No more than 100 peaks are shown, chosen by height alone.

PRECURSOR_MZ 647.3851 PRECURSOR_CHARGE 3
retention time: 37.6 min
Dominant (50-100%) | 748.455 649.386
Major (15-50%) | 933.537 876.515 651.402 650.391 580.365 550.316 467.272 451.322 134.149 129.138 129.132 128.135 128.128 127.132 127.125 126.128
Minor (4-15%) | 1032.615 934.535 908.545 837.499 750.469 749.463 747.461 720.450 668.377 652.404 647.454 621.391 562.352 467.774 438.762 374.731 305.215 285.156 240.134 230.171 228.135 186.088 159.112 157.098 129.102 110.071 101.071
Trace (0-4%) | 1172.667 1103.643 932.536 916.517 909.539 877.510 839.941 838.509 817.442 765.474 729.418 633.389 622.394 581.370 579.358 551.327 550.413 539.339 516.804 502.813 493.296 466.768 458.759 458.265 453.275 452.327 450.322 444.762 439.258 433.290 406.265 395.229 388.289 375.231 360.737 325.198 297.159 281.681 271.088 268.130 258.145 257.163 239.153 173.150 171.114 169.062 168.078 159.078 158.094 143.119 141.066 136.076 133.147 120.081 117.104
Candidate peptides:
1. (tmtpro)-TSGVVQGVASVAEK(tmtpro) (firm)
Monoisotopic mass: 1939.1235 Da | Error: +5.1 ppm | Stretches of unproven order: S10-V11
Ions assigned:
immonium Q	101.071
tag reporter	126.128
tag reporter	127.125
tag reporter	127.132
tag reporter	128.128
tag reporter	128.135
internal GV-CO	129.102
tag reporter	129.132
tag reporter	129.138
tag reporter	133.147
tag reporter	134.149
internal AS-H2O	141.066
internal VA-CO	143.119
internal GV	157.098
internal QG-CO	158.094
internal AS	159.078
internal VA	171.114
internal QG	186.088
internal VQ	228.135
internal VAS-H2O	240.134
internal VAS	258.145
y2-H2O++	281.681
internal VQG	285.156
intact tag	305.215
b1	406.265
y1	451.322
y1 13C	452.327
b2	493.296
b3	550.316
y2-H2O	562.352
y2	580.365
y2 13C	581.370
a4	621.391
a4 13C	622.394
y3-H2O	633.389
b4	649.386
b4 13C	650.391
y3	651.402
y3 13C	652.404
b5	748.455
b5 13C	749.463
b5 13C2	750.469
y5	837.499
y5 13C	838.509
b6	876.515
y6	908.545
b7-NH3	916.517
b7	933.537
b7 13C	934.535
b8	1032.615
b9	1103.643
b10-H2O	1172.667

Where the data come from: Sample from Mus musculus. Protein cleavage by trypsin. The peptides were measured on Orbitrap Fusion Lumos.